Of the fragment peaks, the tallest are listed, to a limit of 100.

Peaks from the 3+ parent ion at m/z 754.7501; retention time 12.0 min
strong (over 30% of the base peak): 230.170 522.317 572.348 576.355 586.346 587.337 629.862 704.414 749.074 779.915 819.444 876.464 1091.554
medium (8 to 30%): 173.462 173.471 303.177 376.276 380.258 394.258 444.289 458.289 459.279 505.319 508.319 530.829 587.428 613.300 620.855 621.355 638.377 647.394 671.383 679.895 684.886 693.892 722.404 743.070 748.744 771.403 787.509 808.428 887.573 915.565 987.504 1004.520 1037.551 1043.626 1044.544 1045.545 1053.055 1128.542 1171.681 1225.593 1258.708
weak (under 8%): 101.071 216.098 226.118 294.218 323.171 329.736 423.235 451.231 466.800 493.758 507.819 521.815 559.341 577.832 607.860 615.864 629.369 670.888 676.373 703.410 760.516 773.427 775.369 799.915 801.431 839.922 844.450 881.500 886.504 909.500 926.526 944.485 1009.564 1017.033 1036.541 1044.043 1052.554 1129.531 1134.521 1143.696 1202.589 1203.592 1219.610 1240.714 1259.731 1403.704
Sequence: (+229.16)-K(+229.16)AEQQQSQGN(+0.98)GAAEK(+229.16) 99%
Theoretical neutral mass: 2261.2220 Da
Precursor error: +2.8 ppm
Protein match: Putative phosphatidylinositol transporter protein (CTHT_0017550, G0S2K5)
Location: 459-473
Taxon: Chaetomium thermophilum
Order not fixed by the main ion series: none
Explained peaks: imm(Q) = 101.071, QS internal = 216.098, tag ion = 230.170, b(1)++ = 294.218, b(2)++ = 329.736, y(1)+ = 376.276, b(3)++ = 394.258, b(4)++ = 458.289, y(8)-H2O++ = 493.758, y(2)+ = 505.319, b(5)++ = 522.317, y(3)+ = 576.355, b(6)-NH3++ = 577.832, b(6)++ = 586.346, b(1)+ = 587.428, b(7)-H2O++ = 620.855, b(7)-NH3++ = 621.355, b(7)++ = 629.862, y(4)+ = 647.394, b(8)-H2O++ = 684.886, b(8)++ = 693.892, y(5)+ = 704.414, b(9)++ = 722.404, prec-H2O+++ = 748.744, prec-NH3+++ = 749.074, b(10)-NH3++ = 771.403, b(10)++ = 779.915, b(3)+ = 787.509, b(11)-NH3++ = 799.915, y(6)-H2O+ = 801.431, b(11)++ = 808.428, y(6)+ = 819.444, y(7)+ = 876.464, a(4)+ = 887.573, b(4)+ = 915.565, y(8)-NH3+ = 987.504, y(8)+ = 1004.520, b(5)+ = 1043.626, y(9)+ = 1091.554, a(6)+ = 1143.696, b(6)+ = 1171.681, y(10)-NH3+ = 1202.589, y(10)-NH3+ iso1 = 1203.592, y(10)+ = 1219.610, b(7)-H2O+ = 1240.714, b(7)+ = 1258.708

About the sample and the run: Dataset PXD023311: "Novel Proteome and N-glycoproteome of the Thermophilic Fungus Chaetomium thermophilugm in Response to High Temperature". Sample organism: Thermochaetoides thermophila. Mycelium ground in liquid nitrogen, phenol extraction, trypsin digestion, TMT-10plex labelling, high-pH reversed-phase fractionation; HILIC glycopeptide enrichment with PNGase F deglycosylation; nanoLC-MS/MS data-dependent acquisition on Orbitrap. Sample conditions: strain: CGMCC 3.17990; material: mycelium; medium: CCM medium; time: 3 days growth; temperature: 30, 50 and 55 °C mixed in one TMT set; fraction: 3. The digestion used trypsin. The mass spectrometer used was Q Exactive Plus, with HCD as the fragmentation method.